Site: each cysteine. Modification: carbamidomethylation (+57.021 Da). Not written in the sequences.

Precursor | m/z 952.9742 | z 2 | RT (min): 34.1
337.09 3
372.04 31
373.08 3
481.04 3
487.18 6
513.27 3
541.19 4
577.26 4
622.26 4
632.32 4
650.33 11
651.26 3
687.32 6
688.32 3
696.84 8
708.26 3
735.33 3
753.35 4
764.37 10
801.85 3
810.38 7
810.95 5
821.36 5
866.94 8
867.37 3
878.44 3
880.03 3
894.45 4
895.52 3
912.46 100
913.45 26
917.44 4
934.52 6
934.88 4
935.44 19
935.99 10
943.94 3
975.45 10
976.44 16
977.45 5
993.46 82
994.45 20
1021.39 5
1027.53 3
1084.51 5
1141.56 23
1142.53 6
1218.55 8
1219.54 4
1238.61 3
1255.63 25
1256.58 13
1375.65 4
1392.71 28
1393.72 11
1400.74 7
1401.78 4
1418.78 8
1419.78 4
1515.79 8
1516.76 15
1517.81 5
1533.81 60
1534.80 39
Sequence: ATLNIHNGGDPQSLDPQK [0.99]
PTMs: none
Precursor mass error: -2.6 ppm
Bond coverage: 13 of 17
Neutral mass: 1903.934 Da
Order taken from the database: P11-Q12, S13-L14, P16-K18
Matched peaks: 372.04 [y3] | 373.08 [y3 13C] | 487.18 [y4] | 513.27 [b5] | 622.26 [a6] | 632.32 [b6-H2O] | 650.33 [b6] | 651.26 [b6 13C] | 687.32 [y6] | 688.32 [y6 13C] | 696.84 [y13^2+] | 753.35 [y14^2+] | 764.37 [b7] | 810.38 [y15^2+] | 821.36 [b8] | 866.94 [y16^2+] | 878.44 [b9] | 894.45 [y8-H2O] | 912.46 [y8] | 913.45 [y8 13C] | 917.44 [y17^2+] | 943.94 [parent-H2O^2+] | 975.45 [b10-H2O] | 976.44 [b10-NH3] | 977.45 [b10-NH3 13C] | 993.46 [b10] | 994.45 [b10 13C] | 1027.53 [y9] | 1084.51 [y10] | 1141.56 [y11] | 1142.53 [y11 13C] | 1218.55 [b12] | 1219.54 [b12 13C] | 1238.61 [y12-NH3] | 1255.63 [y12] | 1256.58 [y12 13C] | 1375.65 [y13-NH3] | 1392.71 [y13] | 1393.72 [y13 13C] | 1400.74 [b14-H2O] | 1418.78 [b14] | 1419.78 [b14 13C] | 1515.79 [b15-H2O] | 1516.76 [b15-NH3] | 1517.81 [b15-NH3 13C] | 1533.81 [b15] | 1534.80 [b15 13C]

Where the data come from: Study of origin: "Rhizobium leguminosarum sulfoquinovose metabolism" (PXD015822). The specimen is from Rhizobium cf. leguminosarum. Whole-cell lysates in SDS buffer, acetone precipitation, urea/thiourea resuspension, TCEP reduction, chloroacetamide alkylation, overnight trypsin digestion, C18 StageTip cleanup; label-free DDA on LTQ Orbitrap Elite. Experimental condition: material: whole cell lysate; treatment: sulfoquinovose. Protease: trypsin. Instrument: LTQ Orbitrap Elite (fragmentation by CID). Fragment tolerance: 0.5 m/z.